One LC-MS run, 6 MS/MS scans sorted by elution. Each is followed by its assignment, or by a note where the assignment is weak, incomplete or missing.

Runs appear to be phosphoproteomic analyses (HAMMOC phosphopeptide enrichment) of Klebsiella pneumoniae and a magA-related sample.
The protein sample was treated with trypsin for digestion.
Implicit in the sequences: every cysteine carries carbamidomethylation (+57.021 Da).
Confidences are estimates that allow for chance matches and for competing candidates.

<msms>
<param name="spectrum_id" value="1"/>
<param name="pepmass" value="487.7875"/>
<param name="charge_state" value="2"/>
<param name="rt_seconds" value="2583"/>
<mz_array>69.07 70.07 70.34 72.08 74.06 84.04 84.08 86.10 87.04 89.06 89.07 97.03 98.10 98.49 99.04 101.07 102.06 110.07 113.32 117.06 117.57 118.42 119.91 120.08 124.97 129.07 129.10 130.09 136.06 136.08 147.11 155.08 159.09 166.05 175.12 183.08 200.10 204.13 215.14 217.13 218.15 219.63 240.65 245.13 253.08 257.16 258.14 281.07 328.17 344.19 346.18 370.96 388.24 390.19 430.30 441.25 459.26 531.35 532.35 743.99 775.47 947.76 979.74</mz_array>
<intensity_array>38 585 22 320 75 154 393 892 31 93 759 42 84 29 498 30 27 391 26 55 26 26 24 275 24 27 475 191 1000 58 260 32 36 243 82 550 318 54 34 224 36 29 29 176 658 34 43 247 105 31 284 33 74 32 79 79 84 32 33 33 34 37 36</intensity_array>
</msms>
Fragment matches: y1 +K (147.11), y2 +A (218.15), y4 +LV (430.30), y5 +T (531.35), y7 +PF (775.47), y7 2+ (388.24), b2 +AQ (200.10), y1-H2O (129.10), y1-NH3 (130.09), b2-NH3 (183.08), internal PFT-H2O (328.17), internal PFT (346.18), internal PFTL (459.26), imm. P (70.07), imm. V (72.08), imm. T (74.06), imm. Q-NH3 (84.04), imm. K-NH3 (84.08), imm. L/I (86.10), imm. Q (101.07), imm. F (120.08)
Peptide matches:
1) AQPFTLVAK - 0.55
Measured neutral mass: 973.560 Da

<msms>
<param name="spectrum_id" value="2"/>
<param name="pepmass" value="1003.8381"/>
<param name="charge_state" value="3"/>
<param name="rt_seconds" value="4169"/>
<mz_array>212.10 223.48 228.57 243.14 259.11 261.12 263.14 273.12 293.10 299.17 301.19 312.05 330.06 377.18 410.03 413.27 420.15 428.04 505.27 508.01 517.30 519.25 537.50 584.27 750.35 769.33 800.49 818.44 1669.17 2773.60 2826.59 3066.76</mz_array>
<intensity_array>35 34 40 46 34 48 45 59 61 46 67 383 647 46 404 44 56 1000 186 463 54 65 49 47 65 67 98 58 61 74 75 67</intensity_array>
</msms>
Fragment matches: none
Peptide matches: no reliable match
Measured neutral mass: 3008.492 Da

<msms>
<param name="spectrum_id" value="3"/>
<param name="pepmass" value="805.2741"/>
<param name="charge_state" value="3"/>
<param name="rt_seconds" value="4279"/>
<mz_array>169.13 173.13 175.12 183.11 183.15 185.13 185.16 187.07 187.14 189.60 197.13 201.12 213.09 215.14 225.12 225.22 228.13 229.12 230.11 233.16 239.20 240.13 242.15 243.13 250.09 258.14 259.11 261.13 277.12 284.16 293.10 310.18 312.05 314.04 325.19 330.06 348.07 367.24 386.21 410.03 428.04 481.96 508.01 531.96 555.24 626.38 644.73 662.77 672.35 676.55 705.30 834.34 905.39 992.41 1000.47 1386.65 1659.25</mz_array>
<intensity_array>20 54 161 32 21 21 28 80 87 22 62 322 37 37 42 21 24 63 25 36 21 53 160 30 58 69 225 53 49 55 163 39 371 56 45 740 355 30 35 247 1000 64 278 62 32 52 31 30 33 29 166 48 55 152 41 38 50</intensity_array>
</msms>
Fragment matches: none
Peptide matches: unassigned
Measured neutral mass: 2412.800 Da

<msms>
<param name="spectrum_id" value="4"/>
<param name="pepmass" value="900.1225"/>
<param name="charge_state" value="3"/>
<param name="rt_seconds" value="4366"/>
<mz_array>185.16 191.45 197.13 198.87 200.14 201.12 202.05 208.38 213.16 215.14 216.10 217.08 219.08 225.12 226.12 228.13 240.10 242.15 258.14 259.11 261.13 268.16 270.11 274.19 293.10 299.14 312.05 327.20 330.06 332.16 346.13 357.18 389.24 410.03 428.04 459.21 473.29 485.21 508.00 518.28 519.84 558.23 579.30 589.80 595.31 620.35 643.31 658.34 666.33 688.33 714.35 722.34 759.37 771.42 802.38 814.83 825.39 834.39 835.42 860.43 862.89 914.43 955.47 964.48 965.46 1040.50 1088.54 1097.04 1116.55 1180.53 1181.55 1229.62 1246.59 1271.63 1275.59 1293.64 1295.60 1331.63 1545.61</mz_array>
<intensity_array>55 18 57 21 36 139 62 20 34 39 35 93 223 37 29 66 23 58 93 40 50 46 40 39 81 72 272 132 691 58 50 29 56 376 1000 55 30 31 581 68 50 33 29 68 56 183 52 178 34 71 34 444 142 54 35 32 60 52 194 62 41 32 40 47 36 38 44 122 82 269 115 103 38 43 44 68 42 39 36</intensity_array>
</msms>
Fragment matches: none
Peptide matches: no reliable match
Measured neutral mass: 2697.346 Da

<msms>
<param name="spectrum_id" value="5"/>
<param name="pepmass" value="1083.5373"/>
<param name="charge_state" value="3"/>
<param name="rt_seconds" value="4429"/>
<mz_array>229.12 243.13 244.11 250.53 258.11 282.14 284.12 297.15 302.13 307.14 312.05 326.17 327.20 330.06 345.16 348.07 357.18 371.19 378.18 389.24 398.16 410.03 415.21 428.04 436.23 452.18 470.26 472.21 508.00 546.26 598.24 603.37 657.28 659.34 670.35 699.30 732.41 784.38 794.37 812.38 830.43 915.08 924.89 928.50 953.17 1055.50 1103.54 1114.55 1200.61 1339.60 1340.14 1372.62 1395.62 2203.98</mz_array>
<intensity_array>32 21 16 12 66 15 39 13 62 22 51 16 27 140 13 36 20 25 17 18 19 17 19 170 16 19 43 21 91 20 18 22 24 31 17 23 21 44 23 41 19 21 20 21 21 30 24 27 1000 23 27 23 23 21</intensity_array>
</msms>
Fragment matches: none
Peptide matches: no peptide assigned
Measured neutral mass: 3247.590 Da

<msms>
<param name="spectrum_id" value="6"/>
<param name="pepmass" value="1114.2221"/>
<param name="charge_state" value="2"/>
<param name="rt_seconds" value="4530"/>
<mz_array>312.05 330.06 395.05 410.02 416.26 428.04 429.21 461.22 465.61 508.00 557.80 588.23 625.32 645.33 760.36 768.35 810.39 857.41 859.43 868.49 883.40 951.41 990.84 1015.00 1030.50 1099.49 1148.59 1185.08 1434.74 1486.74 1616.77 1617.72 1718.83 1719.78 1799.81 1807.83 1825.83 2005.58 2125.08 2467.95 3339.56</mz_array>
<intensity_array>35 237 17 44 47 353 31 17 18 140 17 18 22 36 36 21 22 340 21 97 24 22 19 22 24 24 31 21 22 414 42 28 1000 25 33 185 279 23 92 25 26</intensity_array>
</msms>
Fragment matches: none
Peptide matches: unknown
Measured neutral mass: 2226.430 Da